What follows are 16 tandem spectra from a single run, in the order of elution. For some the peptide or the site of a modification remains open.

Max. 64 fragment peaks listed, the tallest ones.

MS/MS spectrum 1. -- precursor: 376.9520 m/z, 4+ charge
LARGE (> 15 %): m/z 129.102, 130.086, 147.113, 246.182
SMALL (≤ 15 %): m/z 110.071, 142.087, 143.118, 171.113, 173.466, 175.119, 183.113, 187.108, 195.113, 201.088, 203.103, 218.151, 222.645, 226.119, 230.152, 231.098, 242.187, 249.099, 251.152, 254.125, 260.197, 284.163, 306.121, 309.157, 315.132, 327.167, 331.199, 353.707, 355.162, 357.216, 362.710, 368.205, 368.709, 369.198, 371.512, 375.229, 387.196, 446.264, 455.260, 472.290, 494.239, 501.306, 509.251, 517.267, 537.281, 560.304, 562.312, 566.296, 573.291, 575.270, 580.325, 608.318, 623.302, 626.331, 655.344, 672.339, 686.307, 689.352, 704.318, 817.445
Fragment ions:
y1-H2O: 129.102
y1-NH3: 130.086
y1: 147.113
b2: 242.187
y2: 246.182
int. ENA: 315.132
y3-H2O: 357.216
y3: 375.229
y4: 446.264
y9++: 517.267
y5: 560.304
y11-H2O++: 623.302
y6: 689.352
y7: 817.445
Likeliest peptide: LKTETDKENAEVK
Estimated probability: 99%
Mods: none
Molecular formula: C63H109N17O25
Intensity explained: 48%
Source protein: Kinectin (KTN1, Q86UP2)
Taxon: Homo sapiens

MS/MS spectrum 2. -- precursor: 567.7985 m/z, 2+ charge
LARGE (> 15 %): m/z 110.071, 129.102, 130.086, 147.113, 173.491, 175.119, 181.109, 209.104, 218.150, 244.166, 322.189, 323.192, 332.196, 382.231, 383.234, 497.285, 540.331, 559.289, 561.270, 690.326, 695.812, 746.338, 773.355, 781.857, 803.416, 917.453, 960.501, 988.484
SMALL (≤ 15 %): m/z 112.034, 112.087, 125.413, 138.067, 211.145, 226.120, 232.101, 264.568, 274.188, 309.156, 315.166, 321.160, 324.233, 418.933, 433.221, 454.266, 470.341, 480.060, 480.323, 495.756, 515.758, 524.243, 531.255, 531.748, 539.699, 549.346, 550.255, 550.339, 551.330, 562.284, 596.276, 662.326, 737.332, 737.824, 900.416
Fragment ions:
imm(R-NH3): 112.087
y1-H2O: 129.102
y1-NH3: 130.086
y1: 147.113
y2: 218.150
y3-NH3: 315.166
y3: 332.196
b3: 433.221
parent-NH3++: 559.289
b4: 561.270
a5: 662.326
b5: 690.326
b6: 803.416
b7-NH3: 900.416
b7: 917.453
b8: 988.484
Likeliest peptide: RFEQEINAK
Estimated probability: 99%
Mods: none
Molecular formula: C49H79N15O16
Intensity explained: 25%
Source protein: Serine/threonine-protein kinase 10 (STK10, O94804)
Taxon: Homo sapiens

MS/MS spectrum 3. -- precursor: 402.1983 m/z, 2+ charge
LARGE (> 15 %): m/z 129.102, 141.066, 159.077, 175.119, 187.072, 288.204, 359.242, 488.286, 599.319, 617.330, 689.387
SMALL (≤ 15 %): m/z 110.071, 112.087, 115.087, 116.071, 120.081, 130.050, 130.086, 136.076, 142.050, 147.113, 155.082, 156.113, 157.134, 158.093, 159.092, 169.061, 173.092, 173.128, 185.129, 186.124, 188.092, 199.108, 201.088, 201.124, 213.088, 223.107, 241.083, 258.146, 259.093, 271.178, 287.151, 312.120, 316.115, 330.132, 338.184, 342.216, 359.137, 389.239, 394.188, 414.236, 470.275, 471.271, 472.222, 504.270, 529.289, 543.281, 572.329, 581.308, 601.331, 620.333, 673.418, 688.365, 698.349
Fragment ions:
imm(R-NH3): 112.087
int. AL-CO: 157.134
y1-NH3: 158.093
a2: 159.077
b2-H2O: 169.061
int. AE-CO: 173.092
y1: 175.119
int. AL: 185.129
b2: 187.072
int. AE: 201.088
int. EE-H2O: 241.083
int. EE: 259.093
y2-NH3: 271.178
y2: 288.204
int. AEE-H2O: 312.120
b3: 316.115
int. AEE: 330.132
y3-NH3: 342.216
y3: 359.242
y4-H2O: 470.275
y4: 488.286
y5-H2O: 599.319
y5: 617.330
y6: 688.365
Likeliest peptide: DAEEALR
Estimated probability: 99%
Mods: none
Molecular formula: C32H54N10O14
Intensity explained: 69%
Source protein: Torsin-1A-interacting protein 1 (TOR1AIP1, Q5JTV8)
Taxon: Homo sapiens

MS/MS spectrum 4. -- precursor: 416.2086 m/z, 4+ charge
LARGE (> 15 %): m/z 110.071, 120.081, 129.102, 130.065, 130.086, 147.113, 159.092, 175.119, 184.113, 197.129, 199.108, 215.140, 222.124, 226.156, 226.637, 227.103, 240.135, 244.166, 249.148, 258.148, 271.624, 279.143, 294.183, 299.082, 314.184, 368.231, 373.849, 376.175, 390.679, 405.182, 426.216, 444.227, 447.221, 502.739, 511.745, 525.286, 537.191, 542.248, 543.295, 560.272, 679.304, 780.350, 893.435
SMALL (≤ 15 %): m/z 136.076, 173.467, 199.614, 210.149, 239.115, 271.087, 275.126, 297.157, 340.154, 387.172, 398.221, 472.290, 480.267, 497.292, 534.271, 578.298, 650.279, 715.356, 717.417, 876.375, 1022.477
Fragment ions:
imm(H): 110.071
y1-H2O: 129.102
y1-NH3: 130.086
y1: 147.113
imm(W): 159.092
int. VP: 197.129
int. IT: 215.140
y2-H2O: 226.156
y5+++: 227.103
int. TH: 239.115
b2-H2O: 240.135
y2: 244.166
b2: 258.148
int. HC(+58.01)-CO: 271.087
y4++: 271.624
int. HH: 275.126
int. HC(+58.01): 299.082
y5++: 340.154
y9+++: 373.849
int. THH: 376.175
y3-H2O: 387.172
y6++: 390.679
y3: 405.182
b3-H2O: 426.216
b3: 444.227
y7++: 447.221
y8-H2O++: 502.739
y8++: 511.745
b4-H2O: 525.286
int. THHC(+58.01): 537.191
y4: 542.248
b4: 543.295
y9++: 560.272
int. PEITH: 578.298
y5: 679.304
int. PEITHH: 715.356
y6: 780.350
y7: 893.435
y8: 1022.477
Likeliest peptide: EKWVPEITHHC(+58.01)PK
Estimated probability: 99%
Mods: carboxymethylation on C11
Molecular formula: C75H112N20O21S
Intensity explained: 65%
Source protein: Cell division control protein 42 homolog (CDC42, P60953)
Taxon: Homo sapiens

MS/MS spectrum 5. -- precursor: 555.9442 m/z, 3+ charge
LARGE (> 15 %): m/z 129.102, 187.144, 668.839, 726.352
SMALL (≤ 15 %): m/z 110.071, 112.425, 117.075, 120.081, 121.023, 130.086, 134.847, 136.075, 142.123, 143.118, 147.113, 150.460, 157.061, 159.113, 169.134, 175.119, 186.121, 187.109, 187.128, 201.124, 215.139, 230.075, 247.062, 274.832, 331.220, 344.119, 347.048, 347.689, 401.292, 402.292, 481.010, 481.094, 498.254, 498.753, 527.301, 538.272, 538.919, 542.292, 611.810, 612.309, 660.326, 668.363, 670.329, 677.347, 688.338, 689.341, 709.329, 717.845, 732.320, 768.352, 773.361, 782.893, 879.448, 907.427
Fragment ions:
imm(Y): 136.075
y1: 175.119
a2: 187.144
b2: 215.139
y2: 331.220
y5++: 347.689
y8++: 498.254
y8++ isotope: 498.753
y10++: 611.810
y10++ isotope: 612.309
y11-NH3++: 660.326
y11++: 668.839
y5-NH3: 677.347
y12-NH3++: 717.845
y12++: 726.352
y13++: 782.893
y7-NH3: 907.427
Likeliest peptide: TLDNNLATEAYERR
Estimated probability: 99%
Mods: none
Molecular formula: C69H112N22O26
Intensity explained: 65%
Source protein: Serine/threonine-protein kinase MRCK alpha (CDC42BPA, Q5VT25)
Taxon: Homo sapiens

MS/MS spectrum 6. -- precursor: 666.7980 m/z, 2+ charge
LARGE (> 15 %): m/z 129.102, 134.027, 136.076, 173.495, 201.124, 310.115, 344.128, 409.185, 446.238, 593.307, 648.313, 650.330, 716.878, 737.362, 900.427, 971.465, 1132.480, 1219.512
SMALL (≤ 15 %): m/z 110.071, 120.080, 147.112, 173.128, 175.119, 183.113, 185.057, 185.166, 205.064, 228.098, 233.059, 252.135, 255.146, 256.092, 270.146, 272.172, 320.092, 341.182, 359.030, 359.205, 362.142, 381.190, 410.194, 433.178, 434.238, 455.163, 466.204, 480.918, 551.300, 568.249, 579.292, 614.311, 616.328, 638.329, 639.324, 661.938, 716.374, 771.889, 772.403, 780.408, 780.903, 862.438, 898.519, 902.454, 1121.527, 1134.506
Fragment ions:
imm(F): 120.080
imm(Y): 136.076
a2: 173.128
y1: 175.119
b2-H2O: 183.113
b2: 201.124
int. C(+58.01)A-CO: 205.064
int. C(+58.01)A: 233.059
y2-NH3: 255.146
y2: 272.172
int. SC(+58.01)A: 320.092
b3-H2O: 344.128
y3: 359.205
b3: 362.142
b4: 433.178
y4: 446.238
y5: 593.307
y6: 650.330
y7: 737.362
y8: 900.427
y9: 971.465
y10: 1132.480
y11: 1219.512
Likeliest peptide: LSC(+58.01)AYSGFSSPR
Estimated probability: 99%
Mods: carboxymethylation on C3
Molecular formula: C57H85N15O20S
Intensity explained: 57%
Source protein: Junctional adhesion molecule A (F11R, Q9Y624)
Taxon: Homo sapiens

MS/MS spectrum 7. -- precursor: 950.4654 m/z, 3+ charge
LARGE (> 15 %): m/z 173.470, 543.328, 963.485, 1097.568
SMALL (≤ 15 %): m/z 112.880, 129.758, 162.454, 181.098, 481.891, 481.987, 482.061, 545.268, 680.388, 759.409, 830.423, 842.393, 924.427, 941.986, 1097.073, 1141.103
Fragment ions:
y5: 543.328
y6: 680.388
y20++: 963.485
y23++: 1097.073
y23++ isotope: 1097.568
Likeliest peptide: AQGPESSPAVPSASSGTAGPGNYVHPLTGR
Estimated probability: 60%

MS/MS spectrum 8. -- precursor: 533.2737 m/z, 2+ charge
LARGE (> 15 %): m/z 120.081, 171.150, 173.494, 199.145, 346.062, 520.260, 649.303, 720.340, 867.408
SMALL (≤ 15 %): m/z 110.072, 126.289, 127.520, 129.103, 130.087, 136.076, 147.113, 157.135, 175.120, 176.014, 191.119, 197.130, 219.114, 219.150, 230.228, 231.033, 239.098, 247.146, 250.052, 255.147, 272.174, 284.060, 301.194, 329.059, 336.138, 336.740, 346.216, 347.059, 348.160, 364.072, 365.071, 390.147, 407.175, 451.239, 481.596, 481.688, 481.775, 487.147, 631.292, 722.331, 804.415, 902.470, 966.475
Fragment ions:
imm(F): 120.081
a2: 171.150
y1: 175.120
int. FA-CO: 191.119
b2: 199.145
int. FA: 219.114
int. VF-CO: 219.150
int. VF: 247.146
y2: 336.138
b3: 346.216
int. FAE: 348.160
y3-NH3: 390.147
y3: 407.175
y4: 520.260
y5-H2O: 631.292
y5: 649.303
y6: 720.340
y7: 867.408
y8: 966.475
Likeliest peptide: VVFAELAC(+58.01)R
Estimated probability: 99%
Mods: carboxymethylation on C8
Molecular formula: C47H76N12O14S
Intensity explained: 69%
Source protein: ATP-binding cassette sub-family F member 1 (ABCF1, Q8NE71)
Taxon: Homo sapiens

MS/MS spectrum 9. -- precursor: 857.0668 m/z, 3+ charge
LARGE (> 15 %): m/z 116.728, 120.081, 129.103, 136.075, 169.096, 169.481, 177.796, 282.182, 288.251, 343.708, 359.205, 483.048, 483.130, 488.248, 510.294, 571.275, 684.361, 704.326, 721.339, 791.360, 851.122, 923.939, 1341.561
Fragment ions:
imm(F): 120.081
int. PAL: 282.182
y3: 359.205
y4: 488.248
b6: 571.275
b7: 684.361
y6: 704.326
y7: 791.360
y12: 1341.561
Likeliest peptide: SSDPALIGLSTSVSDSNFSSEEPSR
Estimated probability: 90%
Mods: none
Molecular formula: C106H169N29O45
Intensity explained: 56%
Source protein: Partitioning defective 3 homolog (PARD3, Q8TEW0)
Taxon: Homo sapiens

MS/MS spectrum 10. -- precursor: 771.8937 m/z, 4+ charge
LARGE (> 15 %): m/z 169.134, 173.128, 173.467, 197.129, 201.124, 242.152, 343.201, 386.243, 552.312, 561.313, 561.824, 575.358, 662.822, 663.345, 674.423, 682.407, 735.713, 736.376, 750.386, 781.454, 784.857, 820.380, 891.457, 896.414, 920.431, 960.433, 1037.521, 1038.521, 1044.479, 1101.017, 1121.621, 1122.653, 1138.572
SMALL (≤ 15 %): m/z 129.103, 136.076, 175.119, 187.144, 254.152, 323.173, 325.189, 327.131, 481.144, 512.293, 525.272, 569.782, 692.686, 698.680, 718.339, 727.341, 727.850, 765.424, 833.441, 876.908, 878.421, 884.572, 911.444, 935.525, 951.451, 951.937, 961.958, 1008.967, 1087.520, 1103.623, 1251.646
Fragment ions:
y1: 175.119
y7++: 386.243
b6-H2O: 525.272
y5: 575.358
y6: 674.423
y8: 884.572
b17++: 960.433
b18++: 1008.967
b19++: 1044.479
b20++: 1101.017
Likeliest peptide: ADGVTVTC(+58.01)KVEHESFEEPALIPVTLSVR
Estimated probability: 90%
Mods: carboxymethylation on C8
Molecular formula: C135H218N34O46S
Intensity explained: 30%
Source protein: Nectin-2 (NECTIN2, Q92692)
Taxon: Homo sapiens

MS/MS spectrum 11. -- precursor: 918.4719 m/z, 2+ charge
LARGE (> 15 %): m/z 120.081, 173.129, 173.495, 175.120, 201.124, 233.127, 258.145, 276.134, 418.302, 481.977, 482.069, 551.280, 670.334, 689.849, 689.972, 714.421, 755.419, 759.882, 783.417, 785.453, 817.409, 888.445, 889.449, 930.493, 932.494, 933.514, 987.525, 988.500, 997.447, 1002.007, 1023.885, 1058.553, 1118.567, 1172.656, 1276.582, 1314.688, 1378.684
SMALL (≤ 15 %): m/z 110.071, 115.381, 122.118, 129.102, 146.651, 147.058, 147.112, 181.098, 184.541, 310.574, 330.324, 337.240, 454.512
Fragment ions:
a2: 173.129
y1: 175.120
b2: 201.124
int. VGT: 258.145
y9-NH3++: 551.280
y11++: 689.849
y6: 714.421
y13-H2O++: 759.882
y7: 785.453
y8: 932.494
y9: 1118.567
y11-CH4SO: 1314.688
y11: 1378.684
Likeliest peptide: SLVGTPYWM(+15.99)APELISR
Estimated probability: 90%
Mods: oxidation on M9
Molecular formula: C84H130N20O24S
Intensity explained: 36%
Source protein: Serine/threonine-protein kinase PAK 4 (PAK4, O96013)
Taxon: Homo sapiens

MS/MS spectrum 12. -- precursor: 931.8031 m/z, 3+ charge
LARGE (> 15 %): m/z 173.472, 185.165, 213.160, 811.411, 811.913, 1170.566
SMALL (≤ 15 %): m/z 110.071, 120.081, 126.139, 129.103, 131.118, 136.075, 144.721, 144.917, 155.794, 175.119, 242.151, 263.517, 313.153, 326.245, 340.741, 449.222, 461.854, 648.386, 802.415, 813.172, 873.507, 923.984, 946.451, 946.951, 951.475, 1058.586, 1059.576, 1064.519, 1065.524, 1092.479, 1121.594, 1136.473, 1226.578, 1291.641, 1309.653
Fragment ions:
imm(H): 110.071
imm(F): 120.081
y1: 175.119
a2: 185.165
b2: 213.160
b3: 326.245
y6: 648.386
y8: 873.507
y17++: 946.451
y17++ isotope: 946.951
y10: 1058.586
y19++: 1064.519
y21++: 1170.566
Likeliest peptide: VILQPDVHPGNC(+58.01)WAFQGPQGFAVVR
Estimated probability: 90%
Mods: carboxymethylation on C12
Molecular formula: C128H189N35O34S
Intensity explained: 35%
Source protein: SUN domain-containing protein 2 (SUN2, Q9UH99)
Taxon: Homo sapiens

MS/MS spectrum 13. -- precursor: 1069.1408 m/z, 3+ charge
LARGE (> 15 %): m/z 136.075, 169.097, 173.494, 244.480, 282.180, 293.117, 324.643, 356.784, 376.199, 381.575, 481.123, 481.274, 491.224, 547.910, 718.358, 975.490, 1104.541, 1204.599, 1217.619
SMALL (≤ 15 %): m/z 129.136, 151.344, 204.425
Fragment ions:
imm(Y): 136.075
int. YE: 293.117
y3: 376.199
y4: 491.224
y6: 718.358
y9: 975.490
y10: 1104.541
y11: 1217.619
Likeliest peptide: FYEQYDDDEIGALDNAELEGSIQVDSNR
Estimated probability: 60%

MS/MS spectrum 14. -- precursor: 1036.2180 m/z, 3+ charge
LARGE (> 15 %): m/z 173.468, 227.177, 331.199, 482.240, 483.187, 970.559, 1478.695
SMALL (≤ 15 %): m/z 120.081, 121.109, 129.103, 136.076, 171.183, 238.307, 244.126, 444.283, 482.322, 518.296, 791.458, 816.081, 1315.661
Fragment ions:
imm(F): 120.081
y1-H2O: 129.103
imm(Y): 136.076
b2: 227.177
y3: 331.199
y4: 444.283
y7: 791.458
Likeliest peptide: ILITQEKPSAEFITLNDC(+58.01)LQLAYLPSK
Estimated probability: 60%

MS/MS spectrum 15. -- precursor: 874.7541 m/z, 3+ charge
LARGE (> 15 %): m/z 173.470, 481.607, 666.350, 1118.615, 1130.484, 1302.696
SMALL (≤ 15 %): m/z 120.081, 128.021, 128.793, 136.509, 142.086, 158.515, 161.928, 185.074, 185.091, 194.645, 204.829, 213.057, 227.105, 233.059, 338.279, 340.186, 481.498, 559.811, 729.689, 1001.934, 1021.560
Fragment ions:
b2: 233.059
int. PEL: 340.186
y9++: 559.811
y5: 666.350
y8: 1021.560
y9: 1118.615
y11: 1302.696
Likeliest peptide: C(+58.01)AVGSILSEGEESPSPELIDLYQK
Estimated probability: 60%

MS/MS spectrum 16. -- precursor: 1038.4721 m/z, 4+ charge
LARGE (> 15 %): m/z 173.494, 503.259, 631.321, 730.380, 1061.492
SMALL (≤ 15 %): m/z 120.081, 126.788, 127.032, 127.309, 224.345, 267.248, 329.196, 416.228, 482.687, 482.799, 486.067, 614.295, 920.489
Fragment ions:
imm(F): 120.081
y3: 329.196
y4: 416.228
y5: 503.259
y6-NH3: 614.295
y6: 631.321
y10: 1061.492
Likeliest peptide: LDGKLDQEGDDVQTAAEEVLADGDTLDFEDDTVQSSGPR
Estimated probability: 60%

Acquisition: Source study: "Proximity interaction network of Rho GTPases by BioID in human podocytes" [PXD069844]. organism=Homo sapiens. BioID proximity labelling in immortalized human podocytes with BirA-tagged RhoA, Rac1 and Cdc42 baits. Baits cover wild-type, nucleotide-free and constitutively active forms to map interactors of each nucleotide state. Conditions of this sample: material: immortalized podocytes, streptavidin pulldown; treatment: BioID bait Cdc42; genotype: wild type. The enzyme used for digestion was trypsin. Instrument used: Orbitrap Fusion.